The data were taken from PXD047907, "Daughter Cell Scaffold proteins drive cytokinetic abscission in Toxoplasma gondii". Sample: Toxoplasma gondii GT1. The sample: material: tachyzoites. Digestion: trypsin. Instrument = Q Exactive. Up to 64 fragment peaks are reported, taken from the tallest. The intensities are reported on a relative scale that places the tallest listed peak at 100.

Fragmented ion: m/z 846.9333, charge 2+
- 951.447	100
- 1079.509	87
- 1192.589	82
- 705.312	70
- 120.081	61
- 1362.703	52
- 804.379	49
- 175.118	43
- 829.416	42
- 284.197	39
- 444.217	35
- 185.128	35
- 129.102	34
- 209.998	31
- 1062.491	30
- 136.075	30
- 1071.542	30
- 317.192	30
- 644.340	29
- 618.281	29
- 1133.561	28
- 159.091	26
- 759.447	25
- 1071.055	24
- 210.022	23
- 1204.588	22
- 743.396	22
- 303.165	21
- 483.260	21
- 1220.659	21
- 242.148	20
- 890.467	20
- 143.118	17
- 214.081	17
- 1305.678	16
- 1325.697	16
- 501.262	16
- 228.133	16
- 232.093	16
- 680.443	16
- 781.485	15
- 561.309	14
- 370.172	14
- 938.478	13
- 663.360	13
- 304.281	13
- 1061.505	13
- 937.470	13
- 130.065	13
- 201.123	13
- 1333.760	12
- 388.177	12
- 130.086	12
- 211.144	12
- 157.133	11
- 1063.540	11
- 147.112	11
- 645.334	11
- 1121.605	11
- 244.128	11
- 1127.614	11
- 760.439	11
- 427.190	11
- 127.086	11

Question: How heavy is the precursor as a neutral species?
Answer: The expression (m/z − 1.00728) × 2 evaluates to 1691.852 Da.

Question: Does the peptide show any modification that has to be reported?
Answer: None to report.

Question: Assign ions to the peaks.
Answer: y1 +R at 175.118; y3 +AA at 317.192; y6 +GED at 618.281; y7 +S at 705.312; y8 +V at 804.379; y9 +F at 951.447; y10 +Q at 1079.509; y11 +L at 1192.589; y12 +L at 1305.678; y13 +G at 1362.703; b3 +SSG at 232.093; b5 +VG at 388.177; b6 +L at 501.262; y10-H2O at 1061.505; y10-NH3 at 1062.491; y12-H2O++ at 644.340; b3-H2O at 214.081; b5-H2O at 370.172; b6-H2O at 483.260; internal-LQ at 242.148; internal-SGV at 244.128; Imm-F at 120.081

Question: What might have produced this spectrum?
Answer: SSGVGLLQFVSGEDAAR 99%
Likely interfering peptide: LAVLPQRPDMVIAGGEFVSLPGDR [z=3] - b2 at 185.128; b3 at 284.197; y4 at 444.217; y7 at 743.396; y8 at 890.467; b10 at 1121.605; y12 at 1204.588; b12 at 1333.760